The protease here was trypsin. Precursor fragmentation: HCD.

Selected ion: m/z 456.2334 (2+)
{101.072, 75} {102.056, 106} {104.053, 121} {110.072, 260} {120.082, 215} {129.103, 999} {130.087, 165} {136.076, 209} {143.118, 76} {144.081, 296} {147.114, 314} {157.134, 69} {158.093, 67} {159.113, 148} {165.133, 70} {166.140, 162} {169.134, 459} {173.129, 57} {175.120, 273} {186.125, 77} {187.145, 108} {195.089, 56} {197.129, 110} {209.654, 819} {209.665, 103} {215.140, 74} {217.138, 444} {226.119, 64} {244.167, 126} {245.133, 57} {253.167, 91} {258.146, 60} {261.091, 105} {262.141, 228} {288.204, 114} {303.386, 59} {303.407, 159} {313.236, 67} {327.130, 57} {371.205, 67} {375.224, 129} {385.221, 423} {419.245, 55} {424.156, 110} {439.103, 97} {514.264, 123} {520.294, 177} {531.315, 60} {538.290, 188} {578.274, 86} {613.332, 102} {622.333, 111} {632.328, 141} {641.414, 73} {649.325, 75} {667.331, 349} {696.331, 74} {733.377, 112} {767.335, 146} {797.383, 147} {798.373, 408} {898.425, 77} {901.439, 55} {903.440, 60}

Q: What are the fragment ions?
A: {"y1": 147.114, "y2": 262.141, "y3": 375.224, "y4": 538.290, "y5": 667.331, "y6": 798.373, "b2": 245.133, "y1-H2O": 129.103, "y1-NH3": 130.087, "y5-H2O": 649.325, "a2": 217.138, "internal MEY": 424.156, "E immonium": 102.056, "M immonium": 104.053, "Y immonium": 136.076}

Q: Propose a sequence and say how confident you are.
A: IMEYLDK, 99%

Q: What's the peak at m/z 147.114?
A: The identity of the m/z 147.114 peak is y1: the last residue (K), charge 1+.